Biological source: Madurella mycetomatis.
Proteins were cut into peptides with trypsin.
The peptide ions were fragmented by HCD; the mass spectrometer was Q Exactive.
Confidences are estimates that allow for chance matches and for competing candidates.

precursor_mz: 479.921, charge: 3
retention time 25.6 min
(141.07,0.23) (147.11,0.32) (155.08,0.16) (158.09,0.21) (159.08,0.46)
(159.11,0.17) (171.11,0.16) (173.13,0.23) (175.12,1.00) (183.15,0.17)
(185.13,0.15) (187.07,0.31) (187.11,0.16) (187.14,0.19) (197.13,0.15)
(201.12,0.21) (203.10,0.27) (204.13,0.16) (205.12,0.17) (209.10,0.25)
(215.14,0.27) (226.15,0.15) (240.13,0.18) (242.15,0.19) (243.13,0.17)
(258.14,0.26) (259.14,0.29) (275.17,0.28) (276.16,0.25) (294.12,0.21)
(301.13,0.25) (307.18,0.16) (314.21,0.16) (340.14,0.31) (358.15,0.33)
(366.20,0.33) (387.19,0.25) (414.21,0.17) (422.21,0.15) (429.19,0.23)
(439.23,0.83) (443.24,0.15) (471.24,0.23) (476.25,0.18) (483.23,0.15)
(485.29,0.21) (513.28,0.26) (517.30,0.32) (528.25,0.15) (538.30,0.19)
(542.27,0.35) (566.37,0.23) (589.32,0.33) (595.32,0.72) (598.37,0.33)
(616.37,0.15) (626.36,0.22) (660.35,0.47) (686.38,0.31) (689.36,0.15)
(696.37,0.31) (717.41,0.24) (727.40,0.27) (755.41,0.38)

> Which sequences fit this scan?
LGYHAVTTGVYTR
Estimated probability: 99%

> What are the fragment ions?
y1-NH3 = 158.09; b2 = 171.11; y1 = 175.12; internal-TGV-H2O = 240.13; internal-TGV = 258.14; y2-NH3 = 259.14; y2 = 276.16; internal-GYH = 358.15; y3-NH3 = 422.21; internal-GYHA = 429.19; y3 = 439.23; a4 = 443.24; b4 = 471.24; y4 = 538.30; b5 = 542.27; y5 = 595.32; y6 = 696.37